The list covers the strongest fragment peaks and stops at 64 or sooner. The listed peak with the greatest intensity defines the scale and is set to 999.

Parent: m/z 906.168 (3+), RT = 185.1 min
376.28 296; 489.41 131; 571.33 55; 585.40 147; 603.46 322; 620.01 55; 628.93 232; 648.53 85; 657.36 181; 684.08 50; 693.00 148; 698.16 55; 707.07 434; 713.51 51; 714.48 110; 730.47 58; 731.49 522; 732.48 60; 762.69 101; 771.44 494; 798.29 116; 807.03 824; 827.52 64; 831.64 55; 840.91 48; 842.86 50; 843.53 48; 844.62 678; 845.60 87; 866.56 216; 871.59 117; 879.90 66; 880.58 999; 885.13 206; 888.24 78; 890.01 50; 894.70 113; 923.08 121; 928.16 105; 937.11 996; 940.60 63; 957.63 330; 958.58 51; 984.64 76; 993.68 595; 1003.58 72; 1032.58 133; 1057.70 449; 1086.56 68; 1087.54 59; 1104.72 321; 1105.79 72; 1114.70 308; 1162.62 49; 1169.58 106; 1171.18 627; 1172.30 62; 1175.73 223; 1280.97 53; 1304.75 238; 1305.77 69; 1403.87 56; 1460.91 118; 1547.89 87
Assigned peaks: 376.28 (y_1) | 489.41 (y_2) | 603.46 (y_3) | 731.49 (y_4) | 844.62 (y_5) | 957.63 (y_6) | 1104.72 (y_7) | 1175.73 (y_8) | 1304.75 (y_9) | 1403.87 (y_10) | 1460.91 (y_11) | 1547.89 (y_12) | 842.86 (y_13++) | 730.47 (b_4) | 831.64 (b_5) | 1032.58 (b_7) | 1169.58 (b_8) | 628.93 (b_9++) | 657.36 (b_10++) | 707.07 (b_11++) | 771.44 (b_12++) | 807.03 (b_13++) | 880.58 (b_14++) | 937.11 (b_15++) | 993.68 (b_16++) | 1057.70 (b_17++) | 1114.70 (b_18++) | 1171.18 (b_19++) | 714.48 (y_4-NH3) | 827.52 (y_5-NH3) | 940.60 (y_6-NH3) | 648.53 (b_10-H2O++) | 762.69 (b_12-H2O++) | 871.59 (b_14-H2O++) | 928.16 (b_15-H2O++) | 984.64 (b_16-H2O++) | 585.40 (y_3-H2O or b_8++) | 732.48 (y_4 isotope) | 845.60 (y_5 isotope) | 958.58 (y_6 isotope) | 1105.79 (y_7 isotope) | 1305.77 (y_9 isotope)
Proposed sequence: (+229.16)-C(+57.02)LLNTSNHSGVEAFIIQNIK(+229.16)
Confidence: 99%
Lower-ranked matches: none close
Modifications: a TMT 6/10/11-plex tag on the N-terminus, carbamidomethylation on C1 and a TMT 6/10/11-plex tag on K20
Theoretical neutral mass: 2715.4784 Da
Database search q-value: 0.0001
Protein's organism: Homo sapiens
Order not shown by the fragments: C1-N4, S6-N7

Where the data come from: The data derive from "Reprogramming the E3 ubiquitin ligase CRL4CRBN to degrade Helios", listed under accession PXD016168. Sample: Homo sapiens. Sample conditions: run type: fraction series; strain: Jurkat; material: cells; health: T-cell acute lymphoblastic leukemia cell line; time: 4 hours; tmt channels: vehicle (DMSO) x3, ALV1 1 µM, ALV2 1 µM; fraction: 3. The protein sample was treated with trypsin for digestion. Recorded with CID fragmentation (instrument: Orbitrap Fusion Lumos). MS2 resolution: low (0.5 m/z tolerance).